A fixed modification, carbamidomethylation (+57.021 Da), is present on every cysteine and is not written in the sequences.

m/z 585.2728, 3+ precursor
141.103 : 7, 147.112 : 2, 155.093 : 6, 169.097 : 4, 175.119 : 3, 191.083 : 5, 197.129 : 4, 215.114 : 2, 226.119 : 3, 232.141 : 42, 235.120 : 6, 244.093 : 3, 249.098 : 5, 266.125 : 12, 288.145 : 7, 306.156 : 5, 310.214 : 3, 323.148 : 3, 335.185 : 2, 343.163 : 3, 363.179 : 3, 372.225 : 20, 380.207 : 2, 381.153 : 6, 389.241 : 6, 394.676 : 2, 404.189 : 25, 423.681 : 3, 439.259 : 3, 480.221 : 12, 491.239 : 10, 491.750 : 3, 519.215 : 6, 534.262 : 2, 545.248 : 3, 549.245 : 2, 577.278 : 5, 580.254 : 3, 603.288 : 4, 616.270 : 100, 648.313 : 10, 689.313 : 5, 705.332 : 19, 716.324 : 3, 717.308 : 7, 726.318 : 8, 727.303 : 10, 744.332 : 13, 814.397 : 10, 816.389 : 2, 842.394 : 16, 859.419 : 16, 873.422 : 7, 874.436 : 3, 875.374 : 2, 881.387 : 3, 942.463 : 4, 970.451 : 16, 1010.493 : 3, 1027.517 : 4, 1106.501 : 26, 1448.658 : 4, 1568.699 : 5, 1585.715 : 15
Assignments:
ion	m/z
a2	141.103
b2	169.097
y1	175.119
internal VP	197.129
y2-NH3	215.114
internal QP	226.119
y2	232.141
internal PH	235.120
internal QD	244.093
internal HQ	266.125
b3-H2O	288.145
b3	306.156
internal GHQ	323.148
internal QDV	343.163
internal PHQ	363.179
internal HQD	381.153
y4	404.189
internal HQDV	480.221
internal PAGHQ	491.239
y5	519.215
b5	549.245
internal PHQDV	577.278
y12^2	603.288
y6	616.270
b6	648.313
y14-NH3^2	716.324
y7-H2O	726.318
y7-NH3	727.303
y7	744.332
b9	873.422
y8	881.387
y11	1106.501
y14	1448.658
y15-NH3	1568.699
y15	1585.715
Interpretation: APHQDVPAGHQPDGDGR
Certainty: confident, 99%
Modifications: none
Calculated monoisotopic mass: 1752.7928 Da
Mass error: +2.1 ppm
Matched intensity: 68%
Bond coverage: 11 of 16
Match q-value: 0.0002
Protein's organism: Streptomyces rimosus
Order not fixed by the main ion series: A1-P2, Q4-D5, P7-G9, G14-D15

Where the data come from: The biological source of the sample is Streptomyces rimosus subsp. rimosus. Recorded for this sample: material: cells. Enzyme: trypsin. Mass spectrometer used: Q Exactive HF. Charge deconvolution was applied to those fragments whose charge was readable.